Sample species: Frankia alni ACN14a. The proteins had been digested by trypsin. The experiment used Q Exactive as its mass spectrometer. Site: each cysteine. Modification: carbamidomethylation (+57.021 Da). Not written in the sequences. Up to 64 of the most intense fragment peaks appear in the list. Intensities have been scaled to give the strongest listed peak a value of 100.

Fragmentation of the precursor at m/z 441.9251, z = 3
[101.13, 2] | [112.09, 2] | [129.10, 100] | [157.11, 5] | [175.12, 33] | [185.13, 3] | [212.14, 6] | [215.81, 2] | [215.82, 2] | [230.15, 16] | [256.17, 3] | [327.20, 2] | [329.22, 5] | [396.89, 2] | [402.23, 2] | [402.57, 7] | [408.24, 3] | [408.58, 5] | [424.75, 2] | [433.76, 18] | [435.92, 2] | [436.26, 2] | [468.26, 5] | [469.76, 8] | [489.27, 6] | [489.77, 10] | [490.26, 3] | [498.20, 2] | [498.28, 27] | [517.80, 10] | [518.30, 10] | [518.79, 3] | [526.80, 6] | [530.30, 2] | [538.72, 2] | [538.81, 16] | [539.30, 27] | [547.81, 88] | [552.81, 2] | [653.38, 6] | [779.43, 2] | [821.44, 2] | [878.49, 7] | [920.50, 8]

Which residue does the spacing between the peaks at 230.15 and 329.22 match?
The gap equals 99.07 and corresponds to valine (V), which has a residue mass of 99.07.

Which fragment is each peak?
112.09: immonium R-17; 157.11: y1-18; 175.12: y1; 212.14: b2-18; 230.15: b2; 327.20: y5^2+; 329.22: b3; 408.24: y10^3+; 433.76: y7^2+; 435.92: parent-18^3+; 436.26: parent-18^3+ iso1; 489.27: y8-18^2+; 489.77: y8-17^2+; 498.28: y8^2+; 538.81: y9-18^2+; 539.30: y4-17; 547.81: y9^2+; 653.38: y5

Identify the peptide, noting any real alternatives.
#1 TKVEGRPPQRR (99%)